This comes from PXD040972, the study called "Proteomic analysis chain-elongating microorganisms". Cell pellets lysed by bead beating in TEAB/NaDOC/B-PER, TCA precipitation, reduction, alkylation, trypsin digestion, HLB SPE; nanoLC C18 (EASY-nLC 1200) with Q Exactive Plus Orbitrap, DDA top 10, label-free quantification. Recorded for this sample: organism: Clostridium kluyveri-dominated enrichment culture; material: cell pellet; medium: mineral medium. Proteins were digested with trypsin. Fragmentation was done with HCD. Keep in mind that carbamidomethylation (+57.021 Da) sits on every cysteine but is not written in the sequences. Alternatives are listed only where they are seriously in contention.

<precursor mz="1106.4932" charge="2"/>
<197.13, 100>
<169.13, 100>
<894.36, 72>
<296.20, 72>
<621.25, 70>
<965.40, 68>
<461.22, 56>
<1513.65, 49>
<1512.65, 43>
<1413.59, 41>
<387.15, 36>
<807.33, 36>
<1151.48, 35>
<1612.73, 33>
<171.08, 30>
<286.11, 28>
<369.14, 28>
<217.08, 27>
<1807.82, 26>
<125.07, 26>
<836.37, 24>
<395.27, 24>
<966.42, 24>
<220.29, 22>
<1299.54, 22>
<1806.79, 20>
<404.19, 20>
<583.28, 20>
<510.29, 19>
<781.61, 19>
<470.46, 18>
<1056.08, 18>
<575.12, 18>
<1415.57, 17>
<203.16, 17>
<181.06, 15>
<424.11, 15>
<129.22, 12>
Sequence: ESSTPVVVDFWASWCGPCK
How sure: 99%
Chemical formula: C99H142N24O30S2 | Theoretical neutral mass: 2210.9765 Da | Observed mass: 2210.972 Da | Stretches of unproven order: E1-S2, S3-T4, P5-V7, D9-F10, P17-K19
Ion assignments:
<197.13, 100> (PV internal)
<169.13, 100> (PV-CO internal)
<894.36, 72> (y7)
<296.20, 72> (PVV internal)
<621.25, 70> (y5)
<965.40, 68> (y8)
<461.22, 56> (y4)
<1513.65, 49> (y12 M+1)
<1512.65, 43> (y12)
<1413.59, 41> (y11)
<387.15, 36> (b4-H2O)
<807.33, 36> (y6)
<1151.48, 35> (y9)
<1612.73, 33> (?)
<171.08, 30> (?)
<286.11, 28> (b3-H2O)
<369.14, 28> (?)
<217.08, 27> (b2)
<1807.82, 26> (y15)
<125.07, 26> (?)
<836.37, 24> (?)
<395.27, 24> (PVVV internal)
<966.42, 24> (?)
<220.29, 22> (?)
<1299.54, 22> (?)
<1806.79, 20> (?)
<404.19, 20> (y3)
<583.28, 20> (b6-H2O)
<510.29, 19> (PVVVD internal)
<781.61, 19> (?)
<470.46, 18> (?)
<1056.08, 18> (?)
<575.12, 18> (?)
<1415.57, 17> (?)
<203.16, 17> (?)
<181.06, 15> (?)
<424.11, 15> (?)
<129.22, 12> (?)